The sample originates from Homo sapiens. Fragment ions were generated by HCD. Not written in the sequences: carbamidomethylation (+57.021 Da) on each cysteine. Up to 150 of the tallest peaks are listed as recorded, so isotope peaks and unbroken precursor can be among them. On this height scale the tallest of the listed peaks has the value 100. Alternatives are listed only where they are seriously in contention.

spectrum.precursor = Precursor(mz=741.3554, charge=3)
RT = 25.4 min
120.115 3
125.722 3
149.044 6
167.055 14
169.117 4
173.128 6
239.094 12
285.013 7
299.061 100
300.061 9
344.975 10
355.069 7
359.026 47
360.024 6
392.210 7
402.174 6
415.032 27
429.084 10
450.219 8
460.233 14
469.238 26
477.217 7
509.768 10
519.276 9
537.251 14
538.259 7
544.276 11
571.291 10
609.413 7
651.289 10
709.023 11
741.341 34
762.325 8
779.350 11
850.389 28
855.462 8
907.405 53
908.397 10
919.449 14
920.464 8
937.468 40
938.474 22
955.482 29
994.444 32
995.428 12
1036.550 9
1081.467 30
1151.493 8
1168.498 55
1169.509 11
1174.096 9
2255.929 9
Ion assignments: y4 450.219; b10-H2O^2 469.238; y5 537.251; y5 13C 538.259; b12^2 571.291; y6 651.289; y7-NH3 762.325; y7 779.350; y8 850.389; y9 907.405; b10-H2O 937.468; b10-H2O 13C 938.474; b10 955.482; y10 994.444; b11-H2O 1036.550; y11 1081.467; y12-NH3 1151.493; y12 1168.498; y12 13C 1169.509
Candidate peptides:
1. VAGHLSTSTTVSSSGAQNSDSTK, probability 0.90
PTMs: none | Precursor error: -0.7 ppm | Bonds covered: 10 of 22 | Protein's organism: Homo sapiens | Residues whose order the peaks leave open: V1-T10, D20-K23